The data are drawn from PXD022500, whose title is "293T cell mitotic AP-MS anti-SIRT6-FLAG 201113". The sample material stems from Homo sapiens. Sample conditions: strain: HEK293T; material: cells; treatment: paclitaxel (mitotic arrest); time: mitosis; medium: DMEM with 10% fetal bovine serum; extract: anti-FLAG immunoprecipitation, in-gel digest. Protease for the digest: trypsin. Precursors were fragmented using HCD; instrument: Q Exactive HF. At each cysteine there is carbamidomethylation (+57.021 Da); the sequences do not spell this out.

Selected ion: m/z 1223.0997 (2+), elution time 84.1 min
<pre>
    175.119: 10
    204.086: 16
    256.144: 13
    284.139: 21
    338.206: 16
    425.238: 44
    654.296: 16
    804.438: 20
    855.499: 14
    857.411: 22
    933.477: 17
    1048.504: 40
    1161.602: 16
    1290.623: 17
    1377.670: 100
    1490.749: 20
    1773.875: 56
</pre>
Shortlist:
1) (pyro)-QLISSCPWLSELDESATEGVIK	0.90
Intensity explained: 87%
Bond coverage: 10 of 21
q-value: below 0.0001
Protein: Serine/threonine-protein kinase SMG1 (SMG1, Q96Q15)
Position in protein: 1710-1731
Species: Homo sapiens
Precursor neutral mass: 2444.185 Da
Order not shown by the fragments: Q1-I3, S5-C6, P7-W8, S15-K22
Assignments: 1377.67 y13, 1773.88 y16, 425.24 b4, 1048.50 y10, 284.14 PW internal, 1490.75 y14, 804.44 y8, 933.48 y9, 1290.62 y12, 338.21 b3, 654.30 b6-H2O, 1161.60 y11, 256.14 PW-CO internal